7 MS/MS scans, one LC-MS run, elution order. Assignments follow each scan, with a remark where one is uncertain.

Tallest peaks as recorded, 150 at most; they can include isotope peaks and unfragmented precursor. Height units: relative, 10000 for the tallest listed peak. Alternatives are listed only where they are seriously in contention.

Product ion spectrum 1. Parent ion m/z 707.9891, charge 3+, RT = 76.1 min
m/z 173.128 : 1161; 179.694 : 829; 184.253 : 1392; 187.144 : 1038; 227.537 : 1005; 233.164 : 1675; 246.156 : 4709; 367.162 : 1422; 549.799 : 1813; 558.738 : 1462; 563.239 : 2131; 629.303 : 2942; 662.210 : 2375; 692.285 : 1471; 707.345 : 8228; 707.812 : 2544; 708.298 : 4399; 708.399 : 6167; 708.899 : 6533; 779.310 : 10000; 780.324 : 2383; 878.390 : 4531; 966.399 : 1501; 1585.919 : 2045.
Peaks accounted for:
246.156,y2
367.162,int(PPGD)
563.239,y5
629.303,b6
692.285,y6
779.310,y7
878.390,y8
Sequence: VFTHGSPPGDFTVSESDDAR picked at isotope +1
Assignment confidence: good, 90%
Elemental formula: C91H133N25O34 | Cleavages seen: 6 of 19 | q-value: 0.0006 | Protein match: Uncharacterized protein (Bd3554, Q6MHI8) | Residues: 223-242

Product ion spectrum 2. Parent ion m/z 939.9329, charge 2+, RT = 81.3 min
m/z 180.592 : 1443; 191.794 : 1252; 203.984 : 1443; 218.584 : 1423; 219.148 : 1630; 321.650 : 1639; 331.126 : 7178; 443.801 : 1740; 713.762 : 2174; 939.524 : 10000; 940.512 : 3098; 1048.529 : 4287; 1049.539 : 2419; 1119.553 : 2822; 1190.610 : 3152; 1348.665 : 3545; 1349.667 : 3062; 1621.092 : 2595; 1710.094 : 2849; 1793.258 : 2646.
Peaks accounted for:
331.126,b3
1048.529,y10
1049.539,y10+i
1119.553,y11
1190.610,y12
1348.665,y14
1349.667,y14+i
Sequence: SDQAESAAASEGTDEVLKA
Assignment confidence: good, 90%
Elemental formula: C75H123N21O35 | Cleavages seen: 5 of 18 | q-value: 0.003 | Protein match: Mcp protein (mcp, Q6MPC5) | Residues: 481-499

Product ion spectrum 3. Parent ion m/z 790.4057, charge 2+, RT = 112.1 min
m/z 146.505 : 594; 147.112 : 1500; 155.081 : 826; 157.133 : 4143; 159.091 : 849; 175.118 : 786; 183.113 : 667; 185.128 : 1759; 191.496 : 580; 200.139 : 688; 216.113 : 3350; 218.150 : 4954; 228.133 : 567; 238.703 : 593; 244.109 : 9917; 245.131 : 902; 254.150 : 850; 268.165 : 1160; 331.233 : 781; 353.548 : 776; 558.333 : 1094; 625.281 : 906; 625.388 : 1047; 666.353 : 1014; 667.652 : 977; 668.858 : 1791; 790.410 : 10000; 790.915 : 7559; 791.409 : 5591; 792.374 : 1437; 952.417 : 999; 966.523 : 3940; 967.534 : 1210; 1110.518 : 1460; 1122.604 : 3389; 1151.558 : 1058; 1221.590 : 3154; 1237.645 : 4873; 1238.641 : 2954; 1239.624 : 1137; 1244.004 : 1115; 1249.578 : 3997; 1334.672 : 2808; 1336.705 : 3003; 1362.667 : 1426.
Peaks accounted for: none
Sequence: no peptide assigned

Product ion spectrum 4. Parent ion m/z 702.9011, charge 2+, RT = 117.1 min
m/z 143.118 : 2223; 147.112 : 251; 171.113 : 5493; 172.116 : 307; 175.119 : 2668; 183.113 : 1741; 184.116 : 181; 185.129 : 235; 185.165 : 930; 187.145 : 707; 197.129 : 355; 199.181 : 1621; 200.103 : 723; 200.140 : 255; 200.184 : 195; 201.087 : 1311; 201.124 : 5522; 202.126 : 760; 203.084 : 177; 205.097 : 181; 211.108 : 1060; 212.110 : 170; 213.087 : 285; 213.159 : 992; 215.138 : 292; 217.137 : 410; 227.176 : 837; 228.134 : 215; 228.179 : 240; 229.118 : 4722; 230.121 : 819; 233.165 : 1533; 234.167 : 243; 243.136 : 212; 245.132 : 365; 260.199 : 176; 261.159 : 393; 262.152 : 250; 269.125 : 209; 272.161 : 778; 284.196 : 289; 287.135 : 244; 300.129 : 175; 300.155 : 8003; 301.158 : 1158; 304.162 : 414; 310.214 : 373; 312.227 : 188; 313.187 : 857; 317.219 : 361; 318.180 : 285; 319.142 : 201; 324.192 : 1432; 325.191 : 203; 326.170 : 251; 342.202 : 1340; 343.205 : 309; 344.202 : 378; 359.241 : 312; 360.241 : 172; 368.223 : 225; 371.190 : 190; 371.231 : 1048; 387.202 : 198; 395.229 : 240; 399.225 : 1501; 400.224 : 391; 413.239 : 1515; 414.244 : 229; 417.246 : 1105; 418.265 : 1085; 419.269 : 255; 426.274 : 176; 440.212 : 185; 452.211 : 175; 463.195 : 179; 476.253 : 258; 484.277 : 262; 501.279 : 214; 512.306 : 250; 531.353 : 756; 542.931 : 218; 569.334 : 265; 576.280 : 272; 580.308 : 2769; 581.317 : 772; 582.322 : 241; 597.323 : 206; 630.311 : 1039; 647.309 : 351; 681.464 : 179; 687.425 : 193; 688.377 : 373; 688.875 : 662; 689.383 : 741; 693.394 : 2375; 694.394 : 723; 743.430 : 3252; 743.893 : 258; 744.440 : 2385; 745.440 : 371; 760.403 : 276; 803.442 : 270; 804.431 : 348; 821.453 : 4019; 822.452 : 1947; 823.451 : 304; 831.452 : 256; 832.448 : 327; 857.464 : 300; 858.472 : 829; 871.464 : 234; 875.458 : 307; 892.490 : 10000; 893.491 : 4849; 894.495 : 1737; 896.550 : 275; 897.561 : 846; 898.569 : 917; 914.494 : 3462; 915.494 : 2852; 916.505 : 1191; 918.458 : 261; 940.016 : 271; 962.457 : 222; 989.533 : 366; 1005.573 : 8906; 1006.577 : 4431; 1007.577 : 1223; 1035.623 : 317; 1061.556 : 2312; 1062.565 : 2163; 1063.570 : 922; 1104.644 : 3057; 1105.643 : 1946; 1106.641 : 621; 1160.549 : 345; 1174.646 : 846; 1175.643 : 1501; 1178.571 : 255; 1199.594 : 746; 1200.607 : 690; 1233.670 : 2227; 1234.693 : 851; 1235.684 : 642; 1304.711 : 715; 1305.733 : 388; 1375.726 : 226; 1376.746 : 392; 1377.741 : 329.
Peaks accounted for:
143.118,a2
171.113,b2
172.116,b2+i
175.119,y1
185.129,int(LA)
185.165,int(VL-28)
200.103,int(AQ)
201.087,int(AE)
201.124,int(EV-28)
202.126,int(EV-28)+i
211.108,int(EV-18)
212.110,int(EV-18)+i
213.159,int(VL)
215.138,int(IE-28)
229.118,int(EV)
230.121,int(EV)+i
243.136,int(IE)
272.161,a3
284.196,int(VLA)
287.135,y2-17
300.155,b3
301.158,b3+i
304.162,y2
313.187,int(LAQ)
324.192,int(EVL-18)
342.202,int(EVL)
343.205,int(EVL)+i
371.231,a4
399.225,b4
413.239,int(AEVL)
414.244,int(AEVL)+i
417.246,y3
426.274,int(LAQI)
476.253,int(AQIY)
512.306,b5
580.308,y4
581.317,y4+i
582.322,y4+2i
693.394,y5
694.394,y5+i
803.442,y6-18
804.431,y6-17
821.453,y6
822.452,y6+i
823.451,y6+2i
875.458,y7-17
892.490,y7
893.491,y7+i
894.495,y7+2i
1005.573,y8
1006.577,y8+i
1007.577,y8+2i
1104.644,y9
1105.643,y9+i
1106.641,y9+2i
1304.711,y11
Sequence: VAEVLAQIYIER picked at isotope +1
Assignment confidence: firm, 99%
Elemental formula: C64H106N16O19 | Cleavages seen: 11 of 11 | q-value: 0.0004 | Protein match: Uncharacterized protein (B9G79_17195, A0A1Z3NCH7) | Residues: 284-295

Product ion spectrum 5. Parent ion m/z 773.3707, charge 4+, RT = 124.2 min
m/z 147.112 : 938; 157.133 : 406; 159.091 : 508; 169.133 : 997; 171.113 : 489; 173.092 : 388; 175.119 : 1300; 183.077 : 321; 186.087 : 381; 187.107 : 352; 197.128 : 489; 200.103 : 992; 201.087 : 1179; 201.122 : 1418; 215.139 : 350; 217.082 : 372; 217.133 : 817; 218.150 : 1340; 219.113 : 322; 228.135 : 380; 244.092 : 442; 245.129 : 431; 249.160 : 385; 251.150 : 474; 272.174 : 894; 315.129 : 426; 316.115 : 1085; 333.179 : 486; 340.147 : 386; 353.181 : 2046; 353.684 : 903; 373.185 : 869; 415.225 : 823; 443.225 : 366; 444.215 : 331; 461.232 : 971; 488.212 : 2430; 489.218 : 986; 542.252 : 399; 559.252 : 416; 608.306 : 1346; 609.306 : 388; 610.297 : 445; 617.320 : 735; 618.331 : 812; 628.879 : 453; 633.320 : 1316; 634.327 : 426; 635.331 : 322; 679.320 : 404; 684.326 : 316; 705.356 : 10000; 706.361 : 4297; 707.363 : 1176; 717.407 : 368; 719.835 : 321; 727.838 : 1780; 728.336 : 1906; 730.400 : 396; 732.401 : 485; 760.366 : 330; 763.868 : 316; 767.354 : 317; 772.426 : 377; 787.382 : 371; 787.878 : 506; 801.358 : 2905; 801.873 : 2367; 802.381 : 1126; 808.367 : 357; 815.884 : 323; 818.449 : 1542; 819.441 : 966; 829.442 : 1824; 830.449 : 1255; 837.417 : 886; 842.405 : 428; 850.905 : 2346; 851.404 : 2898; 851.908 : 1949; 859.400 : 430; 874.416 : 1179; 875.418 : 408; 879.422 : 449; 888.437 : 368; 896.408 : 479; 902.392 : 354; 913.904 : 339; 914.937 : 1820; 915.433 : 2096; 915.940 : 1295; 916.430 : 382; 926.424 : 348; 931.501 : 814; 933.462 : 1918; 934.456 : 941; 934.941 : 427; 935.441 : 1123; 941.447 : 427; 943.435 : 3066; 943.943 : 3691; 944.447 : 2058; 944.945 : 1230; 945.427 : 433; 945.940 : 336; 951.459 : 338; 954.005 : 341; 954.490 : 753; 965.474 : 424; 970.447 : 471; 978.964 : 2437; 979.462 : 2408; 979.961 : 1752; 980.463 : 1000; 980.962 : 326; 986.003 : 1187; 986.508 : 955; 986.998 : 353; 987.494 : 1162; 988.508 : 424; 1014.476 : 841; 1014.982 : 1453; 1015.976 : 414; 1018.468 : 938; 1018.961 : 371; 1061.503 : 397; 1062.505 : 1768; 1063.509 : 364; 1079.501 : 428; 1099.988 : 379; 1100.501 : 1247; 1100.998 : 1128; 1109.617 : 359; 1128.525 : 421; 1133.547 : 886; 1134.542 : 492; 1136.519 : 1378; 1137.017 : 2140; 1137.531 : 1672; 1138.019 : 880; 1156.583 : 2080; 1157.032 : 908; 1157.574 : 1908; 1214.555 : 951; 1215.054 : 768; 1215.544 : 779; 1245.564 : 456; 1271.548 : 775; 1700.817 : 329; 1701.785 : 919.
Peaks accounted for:
147.112,y1
173.092,int(AE-28)
183.077,b2-17
186.087,int(QG)
200.103,b2
201.087,int(AE)
201.122,y2-17
217.133,int(PF-28)
218.150,y2
228.135,int(NL)
244.092,int(QD)
245.129,int(PF)
251.150,int(LH)
315.129,b3
316.115,int(AED)
333.179,y3
353.181,y6^2
353.684,y6^2+i
373.185,int(PFQ)
443.225,y4-18
444.215,y4-17
461.232,y4
488.212,int(PFQD)
489.218,int(PFQD)+i
542.252,b5
559.252,int(PFQDA)
608.306,y5
609.306,y5+i
610.297,b15^3
679.320,b6
705.356,y6
706.361,y6+i
707.363,y6+2i
727.838,b12^2
728.336,b12^2+i
801.358,b13^2
808.367,b7
818.449,y7
842.405,b14-17^2
850.905,b14^2
851.404,b14^2+i
851.908,b14^2+2i
914.937,b15^2
915.433,b15^2+i
915.940,b15^2+2i
933.462,y8
934.941,b16-17^2
935.441,b16-17^2+i
943.435,b16^2
943.943,b16^2+i
944.447,b16^2+2i
944.945,b16^2+3i
970.447,b17-17^2
978.964,b17^2
979.462,b17^2+i
979.961,b17^2+2i
980.463,b17^2+3i
1014.476,b18^2
1014.982,b18^2+i
1062.505,y9
1063.509,y9+i
1133.547,y10
1134.542,y10+i
1136.519,b20^2
1137.017,b20^2+i
1700.817,b14
Sequence: AQDNLHEFDRLDFVQGAAEDLPFQDAK picked at isotope +1
Assignment confidence: firm, 99%
Elemental formula: C136H201N37O46 | Cleavages seen: 20 of 26 | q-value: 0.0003 | Protein match: Ubiquinone/menaquinone biosynthesis protein (Bd2350, Q6MKN8) | Residues: 227-253

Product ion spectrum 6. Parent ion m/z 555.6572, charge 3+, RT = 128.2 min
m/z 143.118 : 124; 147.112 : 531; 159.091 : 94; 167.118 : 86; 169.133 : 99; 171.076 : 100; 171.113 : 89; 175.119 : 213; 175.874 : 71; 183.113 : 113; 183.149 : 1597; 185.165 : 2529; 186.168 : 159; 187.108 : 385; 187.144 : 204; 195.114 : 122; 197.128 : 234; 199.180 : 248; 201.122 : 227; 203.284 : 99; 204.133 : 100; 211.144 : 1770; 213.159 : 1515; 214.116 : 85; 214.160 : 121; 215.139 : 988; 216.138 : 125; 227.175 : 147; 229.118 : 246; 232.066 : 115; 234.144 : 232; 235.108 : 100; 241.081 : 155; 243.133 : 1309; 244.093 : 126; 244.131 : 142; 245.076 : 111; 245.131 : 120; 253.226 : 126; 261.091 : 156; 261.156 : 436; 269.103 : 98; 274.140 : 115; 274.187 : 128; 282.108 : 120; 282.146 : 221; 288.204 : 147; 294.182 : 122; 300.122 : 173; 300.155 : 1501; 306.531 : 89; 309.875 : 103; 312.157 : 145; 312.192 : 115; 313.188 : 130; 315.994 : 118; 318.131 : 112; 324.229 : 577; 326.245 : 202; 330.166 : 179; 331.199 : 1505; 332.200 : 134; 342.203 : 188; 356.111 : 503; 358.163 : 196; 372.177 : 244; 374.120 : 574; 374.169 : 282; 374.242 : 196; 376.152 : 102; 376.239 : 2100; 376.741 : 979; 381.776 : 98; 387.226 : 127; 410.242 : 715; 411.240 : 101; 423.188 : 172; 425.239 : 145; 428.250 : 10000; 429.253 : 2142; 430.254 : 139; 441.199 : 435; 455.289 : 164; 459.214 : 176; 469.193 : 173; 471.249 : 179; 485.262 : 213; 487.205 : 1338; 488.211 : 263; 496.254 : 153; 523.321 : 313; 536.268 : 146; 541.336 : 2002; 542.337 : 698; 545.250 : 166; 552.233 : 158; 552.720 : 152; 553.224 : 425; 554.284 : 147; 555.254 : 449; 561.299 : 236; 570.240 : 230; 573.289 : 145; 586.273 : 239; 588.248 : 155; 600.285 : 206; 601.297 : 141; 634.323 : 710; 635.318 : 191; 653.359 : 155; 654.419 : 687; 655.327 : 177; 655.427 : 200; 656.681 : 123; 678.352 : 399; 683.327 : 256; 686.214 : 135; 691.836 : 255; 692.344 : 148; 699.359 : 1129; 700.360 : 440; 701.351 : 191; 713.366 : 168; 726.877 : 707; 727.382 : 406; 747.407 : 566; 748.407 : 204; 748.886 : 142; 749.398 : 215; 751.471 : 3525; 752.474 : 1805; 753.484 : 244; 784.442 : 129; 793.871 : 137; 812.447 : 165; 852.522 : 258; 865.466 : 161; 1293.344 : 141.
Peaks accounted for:
147.112,y1
167.118,int(PP-28)
183.149,int(PL-28)
185.165,a2
186.168,a2+i
187.144,int(LT-28)
195.114,int(PP)
197.128,int(LT-18)
199.180,int(LL-28)
201.122,int(DL-28)
211.144,int(PL)
213.159,b2
215.139,int(LT)
216.138,y2-18
227.175,int(LL)
229.118,int(DL)
234.144,y2
243.133,int(LE)
245.076,int(ED)
282.146,int(PPS)
294.182,int(LTP-18)
312.157,int(DLT-18)
312.192,int(LTP)
313.188,y3-18
324.229,int(PLL)
326.245,b3
330.166,int(DLT)
331.199,y3
332.200,y3+i
342.203,int(VLE)
356.111,int(EED-18)
358.163,int(EDL)
372.177,int(LEE)
374.120,int(EED)
376.239,y7^2
376.741,y7^2+i
410.242,y4-18
428.250,y4
429.253,y4+i
430.254,y4+2i
455.289,b4
487.205,int(LEED)
488.211,int(LEED)+i
523.321,y5-18
541.336,y5
542.337,y5+i
654.419,y6
655.427,y6+i
699.359,b6
700.360,b6+i
751.471,y7
752.474,y7+i
753.484,y7+2i
784.442,a7
812.447,b7
852.522,y8
Sequence: LVLEEDLTPLLPPSK picked at isotope +1
Assignment confidence: firm, 99%
Elemental formula: C77H130N16O24 | Cleavages seen: 12 of 14 | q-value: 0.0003 | Protein match: Phosphoglucosamine mutase (glmM, Q6MLS4) | Residues: 139-153

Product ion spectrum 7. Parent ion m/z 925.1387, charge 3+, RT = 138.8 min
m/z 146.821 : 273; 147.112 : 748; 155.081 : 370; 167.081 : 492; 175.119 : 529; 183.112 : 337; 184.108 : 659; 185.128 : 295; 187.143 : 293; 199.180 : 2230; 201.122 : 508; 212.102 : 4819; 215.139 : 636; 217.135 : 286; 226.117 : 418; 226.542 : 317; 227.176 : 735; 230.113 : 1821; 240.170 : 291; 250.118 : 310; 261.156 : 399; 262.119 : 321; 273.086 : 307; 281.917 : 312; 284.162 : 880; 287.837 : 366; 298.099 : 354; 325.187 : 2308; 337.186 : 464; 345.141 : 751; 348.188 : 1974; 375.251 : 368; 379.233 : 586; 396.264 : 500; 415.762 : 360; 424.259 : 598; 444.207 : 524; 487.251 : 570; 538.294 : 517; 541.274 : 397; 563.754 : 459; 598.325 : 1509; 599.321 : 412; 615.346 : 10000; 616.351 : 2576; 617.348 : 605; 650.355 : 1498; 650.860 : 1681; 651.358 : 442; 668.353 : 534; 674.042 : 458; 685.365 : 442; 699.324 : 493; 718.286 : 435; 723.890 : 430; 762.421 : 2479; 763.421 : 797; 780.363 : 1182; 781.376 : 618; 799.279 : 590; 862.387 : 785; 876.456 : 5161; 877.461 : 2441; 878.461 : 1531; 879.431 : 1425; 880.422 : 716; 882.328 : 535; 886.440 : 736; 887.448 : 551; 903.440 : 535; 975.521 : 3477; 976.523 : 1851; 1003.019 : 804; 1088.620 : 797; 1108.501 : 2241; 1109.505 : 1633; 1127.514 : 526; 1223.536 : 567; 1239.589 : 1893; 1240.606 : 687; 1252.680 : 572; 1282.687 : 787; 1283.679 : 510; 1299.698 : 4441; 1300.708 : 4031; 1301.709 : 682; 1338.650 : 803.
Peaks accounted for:
147.112,y1
155.081,int(PG)
183.112,int(IS-18)
184.108,int(PN-28)
187.143,int(TI-28)
199.180,a2
201.122,int(IS)
212.102,int(PN)
215.139,int(TI)
227.176,b2
261.156,y2
262.119,int(NF)
325.187,int(PNL)
348.188,y3
538.294,int(PNLVN)
598.325,y6-17
615.346,y6
616.351,y6+i
650.355,y12^2
650.860,y12^2+i
651.358,y12^2+2i
685.365,int(PNLVNF)
699.324,b7
723.890,y13^2
762.421,y7
763.421,y7+i
862.387,b8
876.456,y8
877.461,y8+i
878.461,y8+2i
975.521,y9
976.523,y9+i
1088.620,y10
1108.501,b10-18
1109.505,b10-18+i
1239.589,b11
1282.687,y12-17
1299.698,y12
1300.708,y12+i
1301.709,y12+2i
Sequence: IIGDGENYYTISFPNLVNFPGISNK picked at isotope +1
Assignment confidence: firm, 99%
Elemental formula: C128H190N30O39 | Cleavages seen: 14 of 24 | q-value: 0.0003 | Protein match: Uncharacterized protein (Bd2680, Q6MJT8) | Residues: 999-1023

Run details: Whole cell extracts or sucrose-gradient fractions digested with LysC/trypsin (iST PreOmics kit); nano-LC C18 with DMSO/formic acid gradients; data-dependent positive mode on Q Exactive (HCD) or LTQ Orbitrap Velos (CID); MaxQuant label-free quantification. Sample conditions: organism: Bdellovibrio bacteriovorus; material: cells; extract: whole cell extract; method: Q Exactive, HCD, 120 min gradient. Proteolytic enzyme: trypsin. Fragment ions were generated by HCD.